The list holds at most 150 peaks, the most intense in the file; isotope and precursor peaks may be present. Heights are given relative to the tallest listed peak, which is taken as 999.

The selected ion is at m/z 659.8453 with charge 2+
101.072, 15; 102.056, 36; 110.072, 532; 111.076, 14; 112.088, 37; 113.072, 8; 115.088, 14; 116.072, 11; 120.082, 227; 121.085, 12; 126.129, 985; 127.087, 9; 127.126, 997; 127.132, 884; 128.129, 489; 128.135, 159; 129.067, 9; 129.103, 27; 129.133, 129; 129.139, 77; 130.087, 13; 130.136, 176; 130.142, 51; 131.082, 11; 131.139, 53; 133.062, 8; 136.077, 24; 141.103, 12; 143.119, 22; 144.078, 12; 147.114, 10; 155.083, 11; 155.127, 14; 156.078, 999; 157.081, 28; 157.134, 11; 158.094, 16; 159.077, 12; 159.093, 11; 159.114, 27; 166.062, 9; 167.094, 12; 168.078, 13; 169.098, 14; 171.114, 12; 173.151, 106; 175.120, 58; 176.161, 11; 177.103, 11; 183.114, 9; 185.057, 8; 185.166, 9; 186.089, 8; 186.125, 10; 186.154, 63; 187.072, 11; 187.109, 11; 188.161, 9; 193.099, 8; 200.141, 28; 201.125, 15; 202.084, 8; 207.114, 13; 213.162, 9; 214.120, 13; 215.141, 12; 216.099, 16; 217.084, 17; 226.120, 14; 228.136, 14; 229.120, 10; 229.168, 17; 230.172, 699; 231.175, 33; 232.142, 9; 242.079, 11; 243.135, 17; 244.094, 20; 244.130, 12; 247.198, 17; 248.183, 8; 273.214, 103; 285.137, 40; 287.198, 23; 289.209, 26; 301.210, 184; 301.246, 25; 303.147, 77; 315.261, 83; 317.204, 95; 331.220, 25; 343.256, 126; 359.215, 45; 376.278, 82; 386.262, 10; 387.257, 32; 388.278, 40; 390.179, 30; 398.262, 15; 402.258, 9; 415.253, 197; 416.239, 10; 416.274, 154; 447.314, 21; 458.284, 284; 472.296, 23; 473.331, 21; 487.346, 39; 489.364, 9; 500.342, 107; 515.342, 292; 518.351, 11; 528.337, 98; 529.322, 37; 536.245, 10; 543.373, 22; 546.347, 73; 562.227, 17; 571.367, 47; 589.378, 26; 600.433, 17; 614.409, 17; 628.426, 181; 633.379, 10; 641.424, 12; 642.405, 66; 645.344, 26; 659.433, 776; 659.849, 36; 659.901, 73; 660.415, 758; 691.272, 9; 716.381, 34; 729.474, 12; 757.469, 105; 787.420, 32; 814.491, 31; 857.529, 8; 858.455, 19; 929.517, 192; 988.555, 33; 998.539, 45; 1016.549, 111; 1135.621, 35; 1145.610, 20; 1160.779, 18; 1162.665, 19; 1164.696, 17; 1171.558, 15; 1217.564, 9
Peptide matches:
  (+229.16)-SVVIEGDSFH (99%)
Modified residues: a TMT 6/10/11-plex tag on the N-terminus; Calculated mass: 1317.6768 Da; Error: -0.5 ppm; Bond coverage: 9 of 9; From protein: Phosphoribulokinase, plasmid (cfxP, P19924); Protein positions: 36-45; Specificity: one end was not made by the enzyme; Residues whose order the peaks leave open: none
Explained peaks:
| m/z | ion |
|---|---|
| 102.056 | Imm-E |
| 110.072 | Imm-H |
| 111.076 | Imm-H isotope |
| 120.082 | Imm-F |
| 121.085 | Imm-F isotope |
| 126.129 | reporter ion |
| 127.126 | reporter ion |
| 127.132 | reporter ion |
| 128.129 | reporter ion |
| 128.135 | reporter ion |
| 129.133 | reporter ion |
| 129.139 | reporter ion |
| 130.136 | reporter ion |
| 130.142 | reporter ion |
| 131.139 | reporter ion |
| 156.078 | y(1) |
| 157.081 | y(1) isotope |
| 159.077 | int EG-CO |
| 185.166 | int VI-CO |
| 187.072 | int EG |
| 213.162 | int VI |
| 215.141 | int IE-CO |
| 230.172 | cleaved tag |
| 231.175 | cleaved tag isotope |
| 243.135 | int IE |
| 285.137 | y(2)-H2O |
| 289.209 | a(1) |
| 303.147 | y(2) |
| 317.204 | b(1) |
| 388.278 | a(2) |
| 390.179 | y(3) |
| 398.262 | b(2)-H2O |
| 416.274 | b(2) |
| 487.346 | a(3) |
| 515.342 | b(3) |
| 562.227 | y(5) |
| 600.433 | a(4) |
| 628.426 | b(4) |
| 659.849 | precursor++ |
| 691.272 | y(6) |
| 729.474 | a(5) |
| 757.469 | b(5) |
| 814.491 | b(6) |
| 929.517 | b(7) |
| 988.555 | a(8) |
| 998.539 | b(8)-H2O |
| 1016.549 | b(8) |
| 1145.610 | b(9)-H2O |

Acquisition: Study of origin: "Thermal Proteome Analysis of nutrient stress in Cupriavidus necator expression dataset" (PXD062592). The sample originates from Cupriavidus necator H16. Sample conditions: strain: H16; material: cells. Digestion was done with trypsin. The spectra were recorded on Q Exactive. Note that fragments of known charge are reported as if singly charged.